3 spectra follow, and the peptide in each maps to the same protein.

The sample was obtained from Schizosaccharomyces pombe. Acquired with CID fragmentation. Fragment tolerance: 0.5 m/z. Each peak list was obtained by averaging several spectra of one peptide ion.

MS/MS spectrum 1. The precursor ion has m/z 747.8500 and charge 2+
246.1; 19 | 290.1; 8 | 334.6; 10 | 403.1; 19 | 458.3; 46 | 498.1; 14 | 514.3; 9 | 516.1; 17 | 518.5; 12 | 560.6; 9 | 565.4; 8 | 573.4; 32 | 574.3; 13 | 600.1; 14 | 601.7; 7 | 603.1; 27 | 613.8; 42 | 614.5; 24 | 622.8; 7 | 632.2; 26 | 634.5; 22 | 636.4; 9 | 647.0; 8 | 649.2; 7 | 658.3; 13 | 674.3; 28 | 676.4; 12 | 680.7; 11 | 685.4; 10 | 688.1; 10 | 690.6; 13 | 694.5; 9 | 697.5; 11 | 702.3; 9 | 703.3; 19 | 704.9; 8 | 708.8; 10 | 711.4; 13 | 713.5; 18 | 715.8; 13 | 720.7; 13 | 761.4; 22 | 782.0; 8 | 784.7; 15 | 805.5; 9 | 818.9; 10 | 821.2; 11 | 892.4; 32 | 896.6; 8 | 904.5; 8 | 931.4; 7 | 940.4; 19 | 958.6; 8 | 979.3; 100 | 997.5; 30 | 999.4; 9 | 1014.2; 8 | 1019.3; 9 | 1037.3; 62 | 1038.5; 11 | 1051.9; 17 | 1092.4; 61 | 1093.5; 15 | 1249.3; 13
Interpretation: TMGIISMSTDPDAR - 99%
Fragment annotation:
y2: 246.1
y4: 458.3
y5: 573.4
y6: 674.3
y7: 761.4
y8: 892.4
y9: 979.3
y10: 1092.4
y13++: 697.5
b3: 290.1
b4: 403.1
b5: 516.1
b6: 603.1
b8: 821.2
b10: 1037.3
b12: 1249.3
y12-H2O++: 622.8
b5-H2O: 498.1
b9-H2O: 904.5
b10-H2O: 1019.3
y5 13C: 574.3
b10 13C: 1038.5
y10 13C: 1093.5

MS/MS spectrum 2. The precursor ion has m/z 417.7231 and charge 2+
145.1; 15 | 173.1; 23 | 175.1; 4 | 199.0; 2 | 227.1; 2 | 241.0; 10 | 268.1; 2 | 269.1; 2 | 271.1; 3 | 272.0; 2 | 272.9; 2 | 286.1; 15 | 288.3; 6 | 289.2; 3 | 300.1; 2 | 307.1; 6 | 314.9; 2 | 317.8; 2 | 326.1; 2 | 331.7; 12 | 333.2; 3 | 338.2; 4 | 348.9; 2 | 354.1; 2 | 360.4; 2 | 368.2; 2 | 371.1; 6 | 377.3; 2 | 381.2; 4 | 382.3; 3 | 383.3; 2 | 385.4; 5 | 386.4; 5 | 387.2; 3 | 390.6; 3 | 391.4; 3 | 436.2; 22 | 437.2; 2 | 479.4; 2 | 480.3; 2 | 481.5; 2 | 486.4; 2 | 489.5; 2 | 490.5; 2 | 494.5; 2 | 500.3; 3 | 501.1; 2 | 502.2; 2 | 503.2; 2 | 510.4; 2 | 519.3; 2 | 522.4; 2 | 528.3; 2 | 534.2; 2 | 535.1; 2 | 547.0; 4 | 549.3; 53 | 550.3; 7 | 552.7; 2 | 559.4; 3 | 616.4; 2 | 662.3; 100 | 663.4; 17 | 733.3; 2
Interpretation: TALIEC[Carbamidomethyl]K - 99%
Fragment annotation:
y2: 307.1
y3: 436.2
y4: 549.3
y5: 662.3
y5++: 331.7
b2: 173.1
b3: 286.1
b5: 528.3
b4-H2O: 381.2
a2: 145.1
a5: 500.3
y3 13C: 437.2
y4 13C: 550.3
y5 13C: 663.4

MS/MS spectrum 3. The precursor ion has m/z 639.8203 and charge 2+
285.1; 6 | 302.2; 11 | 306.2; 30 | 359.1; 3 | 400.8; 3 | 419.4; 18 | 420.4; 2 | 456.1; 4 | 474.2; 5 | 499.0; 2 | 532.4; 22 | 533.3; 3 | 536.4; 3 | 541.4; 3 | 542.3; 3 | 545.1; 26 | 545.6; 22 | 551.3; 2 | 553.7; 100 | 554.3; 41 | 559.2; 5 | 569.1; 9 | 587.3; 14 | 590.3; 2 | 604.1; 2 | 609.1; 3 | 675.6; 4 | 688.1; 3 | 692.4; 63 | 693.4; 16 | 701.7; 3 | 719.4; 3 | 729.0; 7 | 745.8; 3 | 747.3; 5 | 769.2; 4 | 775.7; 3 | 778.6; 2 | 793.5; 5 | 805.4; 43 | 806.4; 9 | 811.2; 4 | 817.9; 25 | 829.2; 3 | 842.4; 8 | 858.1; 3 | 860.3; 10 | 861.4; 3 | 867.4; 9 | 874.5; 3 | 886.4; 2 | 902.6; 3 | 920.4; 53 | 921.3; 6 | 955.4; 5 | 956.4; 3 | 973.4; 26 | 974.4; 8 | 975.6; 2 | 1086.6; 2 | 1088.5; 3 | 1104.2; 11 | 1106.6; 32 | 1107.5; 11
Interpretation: TAWDLC[Carbamidomethyl]LIMR - 99%
Fragment annotation:
y2: 306.2
y3: 419.4
y4: 532.4
y5: 692.4
y6: 805.4
y7: 920.4
y8: 1106.6
y8++: 553.7
b3: 359.1
b4: 474.2
b5: 587.3
b6: 747.3
b7: 860.3
b8: 973.4
y7-H2O: 902.6
y8-H2O: 1088.5
b4-H2O: 456.1
b5-H2O: 569.1
b7-H2O: 842.4
b8-H2O: 955.4
b9-H2O: 1086.6
y3 13C: 420.4
y4 13C: 533.3
y5 13C: 693.4
y6 13C: 806.4
b7 13C: 861.4
y7 13C: 921.3
b8-H2O 13C: 956.4
b8 13C: 974.4
y8 13C: 1107.5

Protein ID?
Ornithine aminotransferase car2 (car2, Q9P7L5).

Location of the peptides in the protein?
TMGIISMSTDPDAR (154-167), TALIECK (341-347), TAWDLCLIMR (374-383).

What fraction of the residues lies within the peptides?
They cover 31 of 438 residues (7%).